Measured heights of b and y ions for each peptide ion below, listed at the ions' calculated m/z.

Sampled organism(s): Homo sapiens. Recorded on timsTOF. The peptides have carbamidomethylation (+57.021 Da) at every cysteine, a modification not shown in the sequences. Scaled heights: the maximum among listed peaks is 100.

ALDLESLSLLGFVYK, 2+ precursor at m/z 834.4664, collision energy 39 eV
[300.16, 73] b3;[310.18, 59] y2;[409.24, 31] y3;[413.24, 61] b4
[542.28, 55] b5;[556.31, 73] y4;[613.33, 44] y5;[629.31, 72] b6
[726.42, 34] y6;[742.40, 61] b7;[829.43, 26] b8;[839.50, 49] y7
[926.53, 56] y8;[942.51, 59] b9;[1039.62, 100] y9;[1055.60, 29] b10
[1126.65, 23] y10;[1255.69, 28] y11

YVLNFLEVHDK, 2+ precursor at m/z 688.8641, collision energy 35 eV
[262.14, 39] y2;[263.14, 65] b2;[399.20, 100] y3;[490.27, 45] b4
[498.27, 37] y4;[627.31, 58] y5;[637.33, 52] b5;[740.39, 71] y6
[750.42, 25] b6;[879.46, 42] b7;[887.46, 21] y7;[978.53, 26] b8
[1001.51, 72] y8;[1114.59, 95] y9;[1115.59, 50] b9

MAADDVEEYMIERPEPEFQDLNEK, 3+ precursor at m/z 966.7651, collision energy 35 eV
[274.12, 28] b3;[389.15, 73] b4;[503.28, 42] y4;[504.18, 59] b5
[560.27, 51] y9^2;[603.24, 100] b6;[618.31, 21] y5;[673.32, 34] y11^2
[732.29, 71] b7;[746.37, 36] y6;[751.37, 48] y12^2;[777.33, 11] b13^2
[815.89, 42] y13^2;[861.33, 37] b8;[872.43, 35] y14^2;[890.38, 19] b15^2
[893.44, 30] y7;[937.95, 43] y15^2;[938.91, 37] b16^2;[1019.48, 46] y16^2
[1024.39, 57] b9;[1084.00, 61] y17^2;[1119.53, 20] y9;[1148.53, 50] y18^2
[1155.43, 15] b10;[1198.06, 77] y19^2;[1198.51, 31] b20^2;[1255.57, 31] y20^2
[1268.52, 19] b11;[1313.09, 29] y21^2;[1345.63, 29] y11;[1348.61, 20] y22^2
[1384.12, 37] y23^2;[1397.56, 23] b12

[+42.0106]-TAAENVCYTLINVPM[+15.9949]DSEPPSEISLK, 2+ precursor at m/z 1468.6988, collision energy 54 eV
[347.23, 62] y3;[529.23, 100] b5;[589.36, 48] y5;[628.29, 68] b6
[676.39, 50] y6;[773.44, 46] y7;[788.32, 45] b7;[870.49, 85] y8
[951.39, 44] b8;[999.54, 55] y9;[1052.44, 78] b9;[1165.52, 40] b10
[1278.60, 56] b11;[1445.68, 28] y13;[1491.71, 56] b13;[1544.75, 25] y14